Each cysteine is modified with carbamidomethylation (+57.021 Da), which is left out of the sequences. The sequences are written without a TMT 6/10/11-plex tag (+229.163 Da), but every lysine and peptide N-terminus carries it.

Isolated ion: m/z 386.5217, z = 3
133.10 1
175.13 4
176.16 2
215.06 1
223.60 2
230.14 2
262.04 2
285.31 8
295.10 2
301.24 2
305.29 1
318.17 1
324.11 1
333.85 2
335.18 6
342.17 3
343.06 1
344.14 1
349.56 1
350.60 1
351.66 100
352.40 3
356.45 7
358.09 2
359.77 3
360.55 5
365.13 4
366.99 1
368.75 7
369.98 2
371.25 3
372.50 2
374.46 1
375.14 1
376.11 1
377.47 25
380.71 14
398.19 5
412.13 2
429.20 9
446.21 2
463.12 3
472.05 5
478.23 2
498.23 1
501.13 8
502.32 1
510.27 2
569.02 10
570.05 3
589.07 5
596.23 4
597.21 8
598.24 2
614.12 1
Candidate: AQCPHCR
How sure: firm
Modified residues: only the fixed ones | Elemental formula: C43[13C]4H77N16[15N]O13S2 | Error: -0.0 ppm | Share of listed intensity explained: 22% | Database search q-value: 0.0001 | Protein match: E3 ubiquitin-protein ligase TRIM37 (Trim37, Q6PCX9) | Precursor neutral mass: 1156.543 Da
Fragment assignments: 175.13 [y1]; 472.05 [y3]; 569.02 [y4]; 285.31 [y4²⁺]; 365.13 [y5²⁺]; 301.24 [b1]; 589.07 [b3]; 429.20 [b2 or y6²⁺]; 380.71 [prec-H2O³⁺]; 570.05 [y4 iso1]

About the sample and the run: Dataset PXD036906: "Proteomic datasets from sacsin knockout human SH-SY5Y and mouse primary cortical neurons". The specimen is from Mus musculus. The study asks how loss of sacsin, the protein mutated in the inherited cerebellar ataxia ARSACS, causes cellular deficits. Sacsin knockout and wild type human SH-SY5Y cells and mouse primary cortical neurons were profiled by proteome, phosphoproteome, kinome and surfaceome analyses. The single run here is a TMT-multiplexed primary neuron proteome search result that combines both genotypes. Proteins were proteolysed with trypsin. The spectra were recorded with CID fragmentation. MS2 resolution: low (0.5 m/z tolerance).